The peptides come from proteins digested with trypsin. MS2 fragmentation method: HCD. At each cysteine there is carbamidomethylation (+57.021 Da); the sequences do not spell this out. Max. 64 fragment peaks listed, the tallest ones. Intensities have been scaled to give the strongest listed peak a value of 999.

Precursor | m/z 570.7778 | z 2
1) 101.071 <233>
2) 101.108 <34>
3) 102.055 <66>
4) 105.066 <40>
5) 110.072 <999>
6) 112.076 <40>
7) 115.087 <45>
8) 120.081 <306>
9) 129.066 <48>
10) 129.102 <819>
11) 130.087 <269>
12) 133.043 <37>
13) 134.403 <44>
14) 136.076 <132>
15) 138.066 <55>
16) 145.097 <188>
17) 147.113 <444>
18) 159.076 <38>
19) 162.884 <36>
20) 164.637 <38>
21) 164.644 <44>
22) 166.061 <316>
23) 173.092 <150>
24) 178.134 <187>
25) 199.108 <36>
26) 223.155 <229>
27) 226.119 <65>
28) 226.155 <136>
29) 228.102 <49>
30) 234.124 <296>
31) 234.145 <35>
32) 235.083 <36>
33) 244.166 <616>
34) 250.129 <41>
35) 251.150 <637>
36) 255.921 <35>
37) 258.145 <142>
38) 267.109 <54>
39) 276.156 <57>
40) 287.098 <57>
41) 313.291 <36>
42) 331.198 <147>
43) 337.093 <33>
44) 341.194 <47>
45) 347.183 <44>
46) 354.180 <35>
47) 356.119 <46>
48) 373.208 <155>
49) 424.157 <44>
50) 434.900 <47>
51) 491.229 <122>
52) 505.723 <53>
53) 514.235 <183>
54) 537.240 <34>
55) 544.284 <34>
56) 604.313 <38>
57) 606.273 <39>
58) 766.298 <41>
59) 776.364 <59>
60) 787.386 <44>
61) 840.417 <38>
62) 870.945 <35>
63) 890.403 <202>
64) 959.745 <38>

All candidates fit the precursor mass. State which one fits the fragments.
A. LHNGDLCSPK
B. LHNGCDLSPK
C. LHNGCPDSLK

A, namely LHNGDLCSPK.

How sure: 99%
Marked peaks: 110.072 -> imm H; 129.102 -> y1-H2O; 251.150 -> b2; 244.166 -> y2; 147.113 -> y1; 130.087 -> y1-NH3; 223.155 -> a2; 890.403 -> y8; 514.235 -> y9++; 331.198 -> y3; 226.155 -> y2-H2O; 491.229 -> y4; 776.364 -> y7; 287.098 -> NGD internal; 505.723 -> y9-NH3++; 347.183 -> b3-H2O; 424.157 -> HNGD internal; 604.313 -> y5; 133.043 -> imm C(cam); 101.108 -> imm K; 537.240 -> b5